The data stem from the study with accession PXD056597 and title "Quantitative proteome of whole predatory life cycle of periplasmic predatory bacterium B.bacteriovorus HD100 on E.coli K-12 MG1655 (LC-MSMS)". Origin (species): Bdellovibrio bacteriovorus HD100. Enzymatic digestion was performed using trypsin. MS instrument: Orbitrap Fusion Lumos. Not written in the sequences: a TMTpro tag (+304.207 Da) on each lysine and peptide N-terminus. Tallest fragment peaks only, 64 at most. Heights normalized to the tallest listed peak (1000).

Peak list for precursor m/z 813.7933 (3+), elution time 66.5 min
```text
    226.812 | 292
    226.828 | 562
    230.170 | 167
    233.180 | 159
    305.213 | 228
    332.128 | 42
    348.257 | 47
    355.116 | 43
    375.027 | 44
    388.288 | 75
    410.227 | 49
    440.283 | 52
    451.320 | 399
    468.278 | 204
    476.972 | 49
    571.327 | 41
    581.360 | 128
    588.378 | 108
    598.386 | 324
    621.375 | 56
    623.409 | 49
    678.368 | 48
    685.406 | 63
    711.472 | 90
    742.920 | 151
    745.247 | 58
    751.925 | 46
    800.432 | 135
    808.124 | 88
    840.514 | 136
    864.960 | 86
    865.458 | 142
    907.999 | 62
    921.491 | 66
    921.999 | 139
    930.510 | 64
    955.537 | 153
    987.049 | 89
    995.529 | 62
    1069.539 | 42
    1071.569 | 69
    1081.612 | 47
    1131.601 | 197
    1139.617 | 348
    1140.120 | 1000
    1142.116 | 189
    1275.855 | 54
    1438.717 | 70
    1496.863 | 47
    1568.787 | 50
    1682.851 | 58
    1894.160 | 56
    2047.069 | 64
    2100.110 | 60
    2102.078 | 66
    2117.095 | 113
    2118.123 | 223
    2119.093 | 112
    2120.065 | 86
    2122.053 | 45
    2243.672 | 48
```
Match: YLNNKQDDEIFK (99%)
Elemental formula: C92[13C]21H178N20[15N]6O32
Theoretical neutral mass: 2438.3627 Da
Error: -1.9 ppm
Explained intensity: 34%
Bond coverage: 9 of 11
Source protein: TPR-domain containing protein (Bd0847, Q6MPK5)
Position in protein: 166-177
Organism: Bdellovibrio bacteriovorus
Order taken from the database: N3-K5
Peak assignments: 451.320 (y1 +K); 598.386 (y2 +F); 711.472 (y3 +I); 840.514 (y4 +E); 955.537 (y5 +D); 468.278 (b1 +Y); 581.360 (b2 +L); 621.375 (b5++ +NNK); 685.406 (b6++ +Q); 742.920 (b7++ +D); 800.432 (b8++ +D); 864.960 (b9++ +E); 921.491 (b10++ +I); 440.283 (a1); 808.124 (prec-NH3+++); 305.213 (intact tag); 865.458 (b9++ M+1); 921.999 (b10++ M+1)